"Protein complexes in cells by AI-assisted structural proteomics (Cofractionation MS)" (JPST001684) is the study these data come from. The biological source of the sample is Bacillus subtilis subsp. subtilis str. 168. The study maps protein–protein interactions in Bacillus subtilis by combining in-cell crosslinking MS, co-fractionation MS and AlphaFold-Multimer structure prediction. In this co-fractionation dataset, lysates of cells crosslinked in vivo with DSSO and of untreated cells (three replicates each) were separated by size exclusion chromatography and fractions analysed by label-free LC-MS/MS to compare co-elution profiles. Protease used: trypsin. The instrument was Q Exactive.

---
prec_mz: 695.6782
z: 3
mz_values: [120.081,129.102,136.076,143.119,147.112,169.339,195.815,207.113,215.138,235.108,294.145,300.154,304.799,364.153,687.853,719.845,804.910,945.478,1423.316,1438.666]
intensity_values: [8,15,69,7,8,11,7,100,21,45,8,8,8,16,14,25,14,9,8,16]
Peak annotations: 129.102 = y1-H2O | 136.076 = imm(Y) | 147.112 = y1 | 207.113 = a2 | 235.108 = b2 | 294.145 = y2 | 300.154 = int EIG | 364.153 = b3 | 719.845 = y11++ | 804.910 = y13++ | 1438.666 = y11
Candidates, best first:
#1 AYEIGLPDEELRLEYM[Oxidation]K, fairly high, 90%
Mods: oxidation on M16
Mass error: -0.4 ppm
Explained intensity: 78%
Backbone bonds with an ion: 6 of 16
Protein: Uncharacterized ATPase YjoB (yjoB, O34703)
Protein positions: 332-348
Species: Bacillus subtilis
Measured neutral mass: 2084.013 Da
Stretches of unproven order: A1-Y2, G5-L6, P7-Y15